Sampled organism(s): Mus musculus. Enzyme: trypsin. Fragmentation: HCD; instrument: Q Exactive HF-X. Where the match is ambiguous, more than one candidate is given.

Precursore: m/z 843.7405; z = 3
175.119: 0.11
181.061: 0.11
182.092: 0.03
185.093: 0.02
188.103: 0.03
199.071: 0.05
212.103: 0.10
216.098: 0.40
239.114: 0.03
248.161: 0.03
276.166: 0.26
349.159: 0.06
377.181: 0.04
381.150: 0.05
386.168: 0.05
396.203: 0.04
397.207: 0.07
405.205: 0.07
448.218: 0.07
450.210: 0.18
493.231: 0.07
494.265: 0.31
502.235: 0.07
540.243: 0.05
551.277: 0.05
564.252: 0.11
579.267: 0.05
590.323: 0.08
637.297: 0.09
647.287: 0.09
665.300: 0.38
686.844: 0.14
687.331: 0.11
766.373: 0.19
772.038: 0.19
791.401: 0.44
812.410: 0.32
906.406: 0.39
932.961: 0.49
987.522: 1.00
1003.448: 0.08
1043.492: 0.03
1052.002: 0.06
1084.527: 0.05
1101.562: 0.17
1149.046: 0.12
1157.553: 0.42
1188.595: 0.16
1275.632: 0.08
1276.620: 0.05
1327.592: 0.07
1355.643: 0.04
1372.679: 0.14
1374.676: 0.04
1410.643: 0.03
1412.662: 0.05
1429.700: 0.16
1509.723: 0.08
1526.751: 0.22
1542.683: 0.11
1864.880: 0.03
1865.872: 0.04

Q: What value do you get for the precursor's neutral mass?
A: It is 2528.200 Da, since (m/z − 1.00728) × 3 gives that value.

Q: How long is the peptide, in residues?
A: 25 residues.

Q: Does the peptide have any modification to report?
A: None.

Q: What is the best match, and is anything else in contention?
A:
1) SQPNHTPSGPPGPSSNPVSNGKETR (0.99)

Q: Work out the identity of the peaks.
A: {"y1": 175.119, "int PS": 185.093, "a2": 188.103, "b2-NH3": 199.071, "int PN": 212.103, "b2": 216.098, "int HT": 239.114, "y2": 276.166, "int PNH": 349.159, "int PSSN": 386.168, "y7++": 396.203, "y3": 405.205, "int PNHT": 450.210, "b10-H2O++": 493.231, "y9++": 494.265, "b10++": 502.235, "int PGPSSN": 540.243, "y10++": 551.277, "b5": 564.252, "b12++": 579.267, "y5": 590.323, "b6-H2O": 647.287, "b6": 665.300, "y13++": 686.844, "y6-NH3": 687.331, "y23+++": 772.038, "y7": 791.401, "y16++": 812.410, "b9": 906.406, "y19++": 932.961, "y9": 987.522, "b10": 1003.448, "y21-NH3++": 1043.492, "y21++": 1052.002, "y10-NH3": 1084.527, "y10": 1101.562, "y23-NH3++": 1149.046, "y11": 1188.595, "y12": 1275.632, "y13-NH3": 1355.643, "y13": 1372.679, "b15-H2O": 1410.643, "y14-NH3": 1412.662, "y14": 1429.700, "y15-NH3": 1509.723, "y15": 1526.751, "b16": 1542.683}